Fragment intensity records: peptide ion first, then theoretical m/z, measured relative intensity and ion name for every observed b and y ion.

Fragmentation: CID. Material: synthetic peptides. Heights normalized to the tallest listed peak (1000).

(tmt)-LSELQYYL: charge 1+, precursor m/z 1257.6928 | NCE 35
• pico 430.286 intens. 40 <b2>
• pico 559.329 intens. 270 <b3>
• pico 672.413 intens. 270 <b4>
• pico 800.472 intens. 820 <b5>
• pico 915.446 intens. 20 <y7>
• pico 963.535 intens. 970 <b6>
• pico 1126.598 intens. 1000 <b7>

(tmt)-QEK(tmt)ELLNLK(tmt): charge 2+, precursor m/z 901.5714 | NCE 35
• pico 358.229 intens. 156 <b1>
• pico 358.747 intens. 178 <y4(2+)>
• pico 376.276 intens. 1000 <y1>
• pico 415.289 intens. 89 <y5(2+)>
• pico 487.271 intens. 622 <b2>
• pico 489.360 intens. 311 <y2>
• pico 600.374 intens. 111 <b6(2+)>
• pico 603.403 intens. 711 <y3>
• pico 657.395 intens. 444 <b7(2+)>
• pico 658.439 intens. 556 <y7(2+)>
• pico 713.937 intens. 667 <b8(2+)>
• pico 716.487 intens. 378 <y4>
• pico 722.961 intens. 444 <y8(2+)>
• pico 829.571 intens. 600 <y5>
• pico 844.529 intens. 422 <b3>
• pico 958.613 intens. 200 <y6>
• pico 973.572 intens. 645 <b4>
• pico 1086.656 intens. 556 <b5>
• pico 1199.740 intens. 956 <b6>
• pico 1313.783 intens. 645 <b7>
• pico 1315.871 intens. 511 <y7>
• pico 1426.867 intens. 889 <b8>
• pico 1444.914 intens. 489 <y8>

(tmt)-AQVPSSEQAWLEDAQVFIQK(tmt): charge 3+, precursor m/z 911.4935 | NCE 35
• pico 376.276 intens. 400 <y1>
• pico 429.266 intens. 114 <b2>
• pico 504.334 intens. 600 <y2>
• pico 528.334 intens. 429 <b3>
• pico 617.418 intens. 429 <y3>
• pico 625.387 intens. 143 <b4>
• pico 653.864 intens. 57 <y9(2+)>
• pico 712.419 intens. 57 <b5>
• pico 764.487 intens. 1000 <y4>
• pico 799.451 intens. 57 <b6>
• pico 803.446 intens. 114 <y11(2+)>
• pico 838.964 intens. 57 <y12(2+)>
• pico 863.555 intens. 343 <y5>
• pico 902.993 intens. 143 <y13(2+)>
• pico 928.494 intens. 86 <b7>
• pico 991.614 intens. 200 <y6>
• pico 1056.552 intens. 86 <b8>
• pico 1062.651 intens. 57 <y7>
• pico 1127.589 intens. 257 <b9>
• pico 1177.678 intens. 114 <y8>
• pico 1306.720 intens. 57 <y9>
• pico 1313.669 intens. 200 <b10>
• pico 1426.753 intens. 114 <b11>
• pico 1555.795 intens. 57 <b12>
• pico 1741.859 intens. 57 <b14>

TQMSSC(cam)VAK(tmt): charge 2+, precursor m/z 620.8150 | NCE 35
• pico 230.114 intens. 270 <b2>
• pico 353.710 intens. 20 <y4(2+)>
• pico 361.154 intens. 240 <b3>
• pico 376.276 intens. 730 <y1>
• pico 447.313 intens. 1000 <y2>
• pico 448.186 intens. 260 <b4>
• pico 506.262 intens. 300 <y7(2+)>
• pico 535.218 intens. 110 <b5>
• pico 546.381 intens. 230 <y3>
• pico 570.291 intens. 20 <y8(2+)>
• pico 695.249 intens. 40 <b6>
• pico 706.412 intens. 180 <y4>
• pico 793.444 intens. 200 <y5>
• pico 794.317 intens. 320 <b7>
• pico 865.354 intens. 170 <b8>
• pico 880.476 intens. 410 <y6>
• pico 1011.516 intens. 530 <y7>

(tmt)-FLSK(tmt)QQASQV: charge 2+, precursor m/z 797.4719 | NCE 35
• pico 377.239 intens. 190 <b1>
• pico 490.323 intens. 140 <b2>
• pico 532.273 intens. 150 <y5>
• pico 577.355 intens. 80 <b3>
• pico 595.869 intens. 690 <b6(2+)>
• pico 609.356 intens. 30 <y9(2+)>
• pico 631.387 intens. 610 <b7(2+)>
• pico 660.331 intens. 40 <y6>
• pico 674.903 intens. 500 <b8(2+)>
• pico 738.932 intens. 1000 <b9(2+)>
• pico 934.613 intens. 110 <b4>
• pico 1017.589 intens. 100 <y7>
• pico 1062.671 intens. 120 <b5>
• pico 1104.621 intens. 260 <y8>
• pico 1190.730 intens. 70 <b6>
• pico 1217.705 intens. 190 <y9>
• pico 1261.767 intens. 60 <b7>
• pico 1348.799 intens. 50 <b8>

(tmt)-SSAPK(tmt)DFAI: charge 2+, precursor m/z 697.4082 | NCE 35
• pico 317.202 intens. 30 <b1>
• pico 404.234 intens. 40 <b2>
• pico 465.234 intens. 40 <y4>
• pico 475.271 intens. 70 <b3>
• pico 522.808 intens. 1000 <b6(2+)>
• pico 596.342 intens. 150 <b7(2+)>
• pico 631.861 intens. 320 <b8(2+)>
• pico 919.545 intens. 130 <y6>
• pico 990.582 intens. 30 <y7>
• pico 1077.614 intens. 40 <y8>